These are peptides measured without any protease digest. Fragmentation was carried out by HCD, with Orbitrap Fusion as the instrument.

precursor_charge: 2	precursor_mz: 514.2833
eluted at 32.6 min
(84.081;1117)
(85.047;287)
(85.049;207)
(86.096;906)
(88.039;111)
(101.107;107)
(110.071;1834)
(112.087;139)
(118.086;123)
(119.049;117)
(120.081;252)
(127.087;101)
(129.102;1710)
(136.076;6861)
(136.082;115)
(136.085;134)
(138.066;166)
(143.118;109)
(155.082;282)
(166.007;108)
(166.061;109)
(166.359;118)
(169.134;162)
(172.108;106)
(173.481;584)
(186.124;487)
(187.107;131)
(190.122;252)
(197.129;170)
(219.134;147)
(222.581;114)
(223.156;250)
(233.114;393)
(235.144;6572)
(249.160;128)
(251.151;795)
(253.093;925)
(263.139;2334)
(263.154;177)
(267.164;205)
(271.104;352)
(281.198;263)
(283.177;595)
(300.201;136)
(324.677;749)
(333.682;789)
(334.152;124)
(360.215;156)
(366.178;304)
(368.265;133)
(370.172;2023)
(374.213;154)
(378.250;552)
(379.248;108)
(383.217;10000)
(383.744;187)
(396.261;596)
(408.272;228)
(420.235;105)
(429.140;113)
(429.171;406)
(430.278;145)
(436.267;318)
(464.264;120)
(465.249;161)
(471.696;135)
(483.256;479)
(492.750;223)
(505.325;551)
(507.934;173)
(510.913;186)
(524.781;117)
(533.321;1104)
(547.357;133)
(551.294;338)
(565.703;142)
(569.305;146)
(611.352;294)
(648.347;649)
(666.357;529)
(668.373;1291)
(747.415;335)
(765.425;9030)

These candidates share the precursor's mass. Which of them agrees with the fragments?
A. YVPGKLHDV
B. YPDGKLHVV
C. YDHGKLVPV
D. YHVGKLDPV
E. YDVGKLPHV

A: YVPGKLHDV.

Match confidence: 0.99
Fragment annotation:
  118.086 y1
  233.114 y2
  370.172 y3
  483.256 y4
  611.352 y5
  668.373 y6
  765.425 y7
  383.217 y7++
  263.139 b2
  465.249 y4-H2O
  747.415 y7-H2O
  374.213 y7-H2O++
  235.144 a2
  127.087 int PG-CO
  155.082 int PG
  169.134 int VP-CO
  186.124 int GK
  197.129 int VP
  223.156 int LH-CO
  251.151 int LH
  253.093 int HD
  283.177 int PGK
  366.178 int LHD
  379.248 int KLH
  396.261 int PGKL
  436.267 int GKLH
  533.321 int PGKLH
  648.347 int PGKLHD
  84.081 immonium K-NH3
  86.096 immonium L/I
  88.039 immonium D
  101.107 immonium K
  110.071 immonium H
  136.076 immonium Y